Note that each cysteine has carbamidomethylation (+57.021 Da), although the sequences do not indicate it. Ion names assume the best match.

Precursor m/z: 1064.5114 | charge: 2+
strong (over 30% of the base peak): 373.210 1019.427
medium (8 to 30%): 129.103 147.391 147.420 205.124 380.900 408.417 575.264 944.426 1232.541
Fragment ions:
373.210 → y3+
575.264 → y5+
1019.427 → y9+
1232.541 → y11+
129.103 → y1-H2O+
First choice: KLPLDNSQNVSNDQSDPEK (60%) or anything else (40%)
Measured neutral mass: 2127.008 Da

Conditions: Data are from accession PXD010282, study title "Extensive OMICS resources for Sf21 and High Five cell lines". The study's record names Spodoptera frugiperda and Trichoplusia ni. Sample conditions: strain: High Five; material: cells; extract: tryptic peptides, high pH reversed-phase prefractionated; method: MaxQuant Andromeda peak list, HCD FTMS. The proteins underwent trypsin digestion. Charge deconvolution was applied to those fragments whose charge was readable.